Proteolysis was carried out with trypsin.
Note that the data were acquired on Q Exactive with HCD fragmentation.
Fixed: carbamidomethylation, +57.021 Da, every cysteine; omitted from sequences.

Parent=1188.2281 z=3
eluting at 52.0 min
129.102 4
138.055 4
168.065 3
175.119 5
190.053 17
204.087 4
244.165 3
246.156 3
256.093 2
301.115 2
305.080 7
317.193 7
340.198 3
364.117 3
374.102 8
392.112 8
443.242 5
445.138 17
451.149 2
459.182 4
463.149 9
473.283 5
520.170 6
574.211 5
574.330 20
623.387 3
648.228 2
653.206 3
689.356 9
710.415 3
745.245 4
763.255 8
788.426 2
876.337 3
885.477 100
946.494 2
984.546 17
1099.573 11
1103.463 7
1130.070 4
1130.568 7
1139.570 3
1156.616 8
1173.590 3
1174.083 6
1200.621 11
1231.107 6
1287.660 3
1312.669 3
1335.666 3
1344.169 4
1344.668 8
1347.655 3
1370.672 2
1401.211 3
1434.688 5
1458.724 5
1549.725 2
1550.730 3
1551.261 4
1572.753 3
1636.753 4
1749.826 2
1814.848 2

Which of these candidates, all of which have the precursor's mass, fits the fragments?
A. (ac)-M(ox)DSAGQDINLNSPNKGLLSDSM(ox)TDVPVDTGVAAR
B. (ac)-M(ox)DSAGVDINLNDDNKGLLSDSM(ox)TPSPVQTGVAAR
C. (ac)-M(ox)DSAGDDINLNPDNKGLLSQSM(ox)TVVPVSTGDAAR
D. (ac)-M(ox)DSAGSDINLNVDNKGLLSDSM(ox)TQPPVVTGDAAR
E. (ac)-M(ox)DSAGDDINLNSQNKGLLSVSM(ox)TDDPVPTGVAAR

Answer: A

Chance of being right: 0.99
Fragment ions:
y1+ 175.119
b1+ 190.053
y2+ 246.156
int(GQD) 301.115
b2+ 305.080
y3+ 317.193
int(PNK) 340.198
a3+ 364.117
b3-H2O+ 374.102
b3+ 392.112
y9++ 443.242
b4-H2O+ 445.138
int(DSM(ox)T) 451.149
b4+ 463.149
y5+ 473.283
b5+ 520.170
y6+ 574.330
int(PNKGLL) 623.387
b6+ 648.228
y7+ 689.356
b7-H2O+ 745.245
b7+ 763.255
y8+ 788.426
b8+ 876.337
y9+ 885.477
y10+ 984.546
y11+ 1099.573
b10+ 1103.463
y22++ 1130.070
y22++ isotope 1130.568
y23++ 1173.590
y23++ isotope 1174.083
y12+ 1200.621
y26-NH3++ 1335.666
y26++ 1344.169
y26++ isotope 1344.668
y13+ 1347.655
y14+ 1434.688
y15+ 1549.725
y15+ isotope 1550.730
y16-CH4SO+ 1572.753
y16+ 1636.753
y17+ 1749.826